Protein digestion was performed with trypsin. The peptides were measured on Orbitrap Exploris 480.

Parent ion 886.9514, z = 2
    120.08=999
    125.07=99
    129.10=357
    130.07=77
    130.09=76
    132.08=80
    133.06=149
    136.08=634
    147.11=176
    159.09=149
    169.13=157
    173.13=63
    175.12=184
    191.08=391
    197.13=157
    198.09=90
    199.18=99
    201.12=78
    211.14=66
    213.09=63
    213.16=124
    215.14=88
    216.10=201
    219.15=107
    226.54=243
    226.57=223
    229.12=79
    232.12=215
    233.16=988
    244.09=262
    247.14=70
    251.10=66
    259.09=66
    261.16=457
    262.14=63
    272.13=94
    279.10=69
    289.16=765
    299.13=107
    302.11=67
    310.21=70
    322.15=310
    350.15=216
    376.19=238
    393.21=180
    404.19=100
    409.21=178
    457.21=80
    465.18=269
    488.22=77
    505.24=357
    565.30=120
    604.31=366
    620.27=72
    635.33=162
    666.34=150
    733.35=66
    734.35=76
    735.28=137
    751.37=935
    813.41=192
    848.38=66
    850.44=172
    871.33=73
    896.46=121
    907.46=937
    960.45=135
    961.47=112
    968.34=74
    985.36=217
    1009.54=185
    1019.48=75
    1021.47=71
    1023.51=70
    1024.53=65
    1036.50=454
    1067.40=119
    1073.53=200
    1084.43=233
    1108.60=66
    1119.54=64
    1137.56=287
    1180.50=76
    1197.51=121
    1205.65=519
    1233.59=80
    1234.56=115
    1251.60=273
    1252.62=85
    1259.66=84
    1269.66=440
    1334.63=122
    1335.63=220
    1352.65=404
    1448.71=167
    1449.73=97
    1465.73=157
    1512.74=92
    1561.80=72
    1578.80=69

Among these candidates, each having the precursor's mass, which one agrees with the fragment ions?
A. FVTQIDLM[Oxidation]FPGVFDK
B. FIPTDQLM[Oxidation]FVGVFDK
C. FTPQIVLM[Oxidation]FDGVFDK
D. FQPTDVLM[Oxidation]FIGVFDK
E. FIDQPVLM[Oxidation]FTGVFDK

Answer: E, FIDQPVLM[Oxidation]FTGVFDK.

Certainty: confident
Explained peaks: 120.08 Imm-F, 129.10 y(1)-H2O+, 130.09 y(1)-NH3+, 147.11 y(1)+, 233.16 a(2)+, 261.16 b(2)+, 262.14 y(2)+, 310.21 int PVL, 376.19 b(3)+, 409.21 y(3)+, 565.30 y(5)+, 635.33 y(11)++, 666.34 y(6)+, 813.41 y(7)+, 960.45 y(8)+, 1009.54 y(9)-CH4SO+, 1073.53 y(9)+, 1108.60 y(10)-CH4SO+, 1205.65 y(11)-CH4SO+, 1252.62 y(11)-NH3+, 1269.66 y(11)+, 1512.74 y(13)+